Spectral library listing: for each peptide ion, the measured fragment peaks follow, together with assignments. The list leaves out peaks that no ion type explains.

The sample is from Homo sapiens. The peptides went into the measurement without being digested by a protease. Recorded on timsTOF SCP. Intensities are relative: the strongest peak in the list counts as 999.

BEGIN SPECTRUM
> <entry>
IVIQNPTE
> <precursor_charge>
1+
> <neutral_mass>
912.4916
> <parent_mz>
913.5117
|Peak m/z|norm. int.|Annotation|
|:---|:---|:---|
|326.245|72|b(3)|
|328.157|101|y(3)-H2O|
|346.165|211|y(3)|
|356.198|184|internal IQN|
|443.190|159|y(4)-NH3|
|453.249|59|internal IQNP|
|454.307|235|b(4)|
|460.206|405|y(4)|
|540.350|122|a(5)|
|550.339|58|b(5)-H2O|
|551.323|100|b(5)-NH3|
|568.347|999|b(5)|
|570.249|223|y(5)-H2O|
|588.251|267|y(5)|
|648.368|97|b(6)-NH3|
|701.338|96|y(6)|
|749.424|67|b(7)-NH3|
|766.456|83|b(7)|
|783.416|77|y(7)-NH3|
|896.487|195|parent-NH3|
END SPECTRUM
Match confidence: very high